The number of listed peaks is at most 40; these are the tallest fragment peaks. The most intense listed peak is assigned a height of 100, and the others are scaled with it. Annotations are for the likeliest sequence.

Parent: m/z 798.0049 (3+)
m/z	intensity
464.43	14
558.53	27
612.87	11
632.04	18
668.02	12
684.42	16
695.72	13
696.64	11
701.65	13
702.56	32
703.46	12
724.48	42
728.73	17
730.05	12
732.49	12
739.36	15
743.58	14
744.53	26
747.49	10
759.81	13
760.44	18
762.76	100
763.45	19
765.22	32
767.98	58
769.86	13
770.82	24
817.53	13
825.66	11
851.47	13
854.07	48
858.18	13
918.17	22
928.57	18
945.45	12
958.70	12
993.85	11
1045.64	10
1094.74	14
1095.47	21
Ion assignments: 702.56 [y6] | 817.53 [y7] | 632.04 [y11^2] | 767.98 [y15^2] | 825.66 [y16^2] | 854.07 [y17^2] | 918.17 [y18^2] | 993.85 [y19^2] | 1094.74 [y21^2] | 743.58 [b7] | 945.45 [b9] | 558.53 [b5 or y10^2] | 724.48 [b15^2 or y14^2] | 928.57 [b9-17 or y8-17] | 703.46 [y6+i]
Leading candidate: GM(ox)DSC(triox)KGDSGGAFAVQDPNDKTK
Certainty: 85%
PTMs: oxidation on M2 and trioxidation on C5; Theoretical neutral mass: 2390.9955 Da; Mass error: -1.1 ppm; Bond coverage: 10 of 22; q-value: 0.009; Taxon: Homo sapiens; Order taken from the database: G1-M2, D3-S4, G10-A12, F13-Q16, P18-K23

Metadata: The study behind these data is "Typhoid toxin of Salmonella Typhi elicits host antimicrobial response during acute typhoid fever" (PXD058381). The sample under study is from Homo sapiens. Cleaved with trypsin. For these measurements the instrument was LTQ Orbitrap Elite and fragmentation was done by CID. Fragments were measured at unit resolution, so match them within 0.5 m/z.